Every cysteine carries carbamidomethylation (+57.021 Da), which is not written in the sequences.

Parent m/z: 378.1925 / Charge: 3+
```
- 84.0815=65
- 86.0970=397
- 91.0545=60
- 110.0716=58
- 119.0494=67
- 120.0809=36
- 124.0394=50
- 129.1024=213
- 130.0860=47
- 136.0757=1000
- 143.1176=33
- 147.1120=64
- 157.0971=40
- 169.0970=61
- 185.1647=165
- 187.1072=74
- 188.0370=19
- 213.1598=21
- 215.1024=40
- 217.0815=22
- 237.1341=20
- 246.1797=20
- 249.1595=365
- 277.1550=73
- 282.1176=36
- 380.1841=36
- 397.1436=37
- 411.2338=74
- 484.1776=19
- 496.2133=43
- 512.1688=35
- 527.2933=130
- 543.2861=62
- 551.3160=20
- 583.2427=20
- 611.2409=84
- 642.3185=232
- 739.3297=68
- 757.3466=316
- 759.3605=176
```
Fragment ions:
- y1 +K, 147.1120
- y2 +V, 246.1797
- y5 +GSH, 527.2933
- y6 +N(deam), 642.3185
- y7 +D, 757.3466
- b2 +YL, 277.1550
- y1-H2O, 129.1024
- y1-NH3, 130.0860
- y7-H2O, 739.3297
- a2, 249.1595
- int(LV-CO), 185.1647
- int(VD-CO), 187.1072
- int(LV), 213.1598
- int(VD), 215.1024
- int(HV), 237.1341
- int(GSH), 282.1176
- int(N(deam)GSH), 397.1436
- immonium K-NH3, 84.0815
- immonium L/I, 86.0970
- immonium H, 110.0716
- immonium Y, 136.0757
Peptide: YLVDN(deam)GSHVK
Probability: 0.99
Modified residues: deamidation on N5 | Molecular formula: C50H77N13O17 | Calculated mass: 1131.5560 Da | Explained intensity: 78% | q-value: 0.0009 | Precursor neutral mass: 1131.556 Da | Residues whose order the peaks leave open: Y1-L2, G6-H8

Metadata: The biological material was derived from Verticillium dahliae JR2. Protease for the digest: trypsin. Which instrument? Q Exactive HF. Processing: isotope clusters collapsed and converted to charge 1; other peaks left as measured.